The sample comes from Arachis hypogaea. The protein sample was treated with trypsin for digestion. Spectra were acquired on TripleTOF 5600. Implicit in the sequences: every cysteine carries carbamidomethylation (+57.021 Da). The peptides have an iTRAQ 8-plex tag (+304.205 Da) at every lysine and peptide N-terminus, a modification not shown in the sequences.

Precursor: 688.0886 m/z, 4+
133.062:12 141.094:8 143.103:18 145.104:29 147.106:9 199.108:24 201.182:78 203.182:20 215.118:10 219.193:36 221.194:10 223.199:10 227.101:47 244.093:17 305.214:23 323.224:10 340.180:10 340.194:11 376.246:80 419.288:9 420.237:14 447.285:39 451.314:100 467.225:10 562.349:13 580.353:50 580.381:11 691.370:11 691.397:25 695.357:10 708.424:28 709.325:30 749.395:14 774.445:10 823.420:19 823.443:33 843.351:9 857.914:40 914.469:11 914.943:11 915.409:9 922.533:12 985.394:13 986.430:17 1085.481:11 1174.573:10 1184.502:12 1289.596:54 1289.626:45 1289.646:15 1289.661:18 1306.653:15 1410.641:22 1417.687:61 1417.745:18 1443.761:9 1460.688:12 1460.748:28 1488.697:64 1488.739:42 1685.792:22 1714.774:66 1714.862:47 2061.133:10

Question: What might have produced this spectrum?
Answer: AAPTERDEDQAPELVDQEK (confidence 99%)

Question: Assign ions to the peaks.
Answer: 451.31 -> y1 | 580.35 -> y2 | 708.42 -> y3 | 823.44 -> y4 | 922.53 -> y5 | 1460.75 -> y10 | 376.25 -> b1 | 447.29 -> b2 | 774.45 -> b5 | 1174.57 -> b8 | 1289.63 -> b9 | 1417.69 -> b10 | 709.33 -> b10 2+ | 1488.74 -> b11 | 1714.86 -> b13 | 857.91 -> b13 2+ | 914.47 -> b14 2+ | 562.35 -> y2-H2O | 691.40 -> y3-NH3 | 1443.76 -> y10-NH3 | 419.29 -> a2 | 199.11 -> int(PT) | 227.10 -> int(PE) | 244.09 -> int(DQ) | 305.21 -> whole tag

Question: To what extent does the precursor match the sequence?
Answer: The calculated m/z comes out at 688.1080, for an error of -28.1 ppm.

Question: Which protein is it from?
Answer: RRM domain-containing protein (Ahy_Scaffold1g107434, A0A444WVN4), residues 135 to 153.

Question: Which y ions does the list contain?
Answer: y1, y2, y3, y4, y5 and y10.